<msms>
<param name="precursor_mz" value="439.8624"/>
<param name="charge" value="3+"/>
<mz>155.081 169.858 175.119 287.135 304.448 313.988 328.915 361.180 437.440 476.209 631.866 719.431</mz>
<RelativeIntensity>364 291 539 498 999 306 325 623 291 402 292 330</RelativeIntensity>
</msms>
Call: QASGGGEMFFMR
Match probability: 0.60
Not ruled out: something else (0.40)
Annotation: 175.119 [y1]; 287.135 [b3]

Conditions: The sample was sourced from Homo sapiens. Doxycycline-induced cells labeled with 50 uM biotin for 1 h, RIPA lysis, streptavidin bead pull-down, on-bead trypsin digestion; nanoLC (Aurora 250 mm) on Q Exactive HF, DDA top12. Recorded for this sample: material: cells; extract: streptavidin pull-down of biotinylated proteins. The protease used was trypsin. Measured on Q Exactive HF. Multiply charged fragments may be listed at their singly charged m/z, since the data were charge-deconvoluted.